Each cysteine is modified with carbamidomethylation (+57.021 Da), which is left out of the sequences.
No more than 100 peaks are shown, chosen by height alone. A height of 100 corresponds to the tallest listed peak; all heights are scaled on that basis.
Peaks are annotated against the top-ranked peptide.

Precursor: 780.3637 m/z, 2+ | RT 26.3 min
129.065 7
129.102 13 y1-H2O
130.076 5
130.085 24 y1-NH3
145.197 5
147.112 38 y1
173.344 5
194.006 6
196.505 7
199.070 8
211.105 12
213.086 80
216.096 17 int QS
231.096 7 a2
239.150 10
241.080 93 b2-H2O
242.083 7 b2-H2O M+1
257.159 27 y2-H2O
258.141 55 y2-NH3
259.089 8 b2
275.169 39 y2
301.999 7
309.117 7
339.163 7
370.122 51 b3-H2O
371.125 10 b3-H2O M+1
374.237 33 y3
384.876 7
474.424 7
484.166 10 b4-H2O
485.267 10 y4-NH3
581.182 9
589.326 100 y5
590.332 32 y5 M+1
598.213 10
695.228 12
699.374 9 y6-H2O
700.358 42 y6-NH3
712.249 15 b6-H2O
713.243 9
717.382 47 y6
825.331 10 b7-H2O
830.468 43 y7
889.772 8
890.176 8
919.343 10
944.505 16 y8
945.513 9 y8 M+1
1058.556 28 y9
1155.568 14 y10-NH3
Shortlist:
  (ac)-SEENNNLQSQVQK (secure, 99%)
Matched intensity: 77%
Bond coverage: 9 of 12
Source protein: Retrotransposon-derived protein PEG10 (PEG10, Q86TG7)
Species: Homo sapiens
Precursor neutral mass: 1558.713 Da
Order taken from the database: S1-E2, E3-N4, S9-Q10

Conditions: The sample is from Homo sapiens. The experiment used HCD for fragmentation.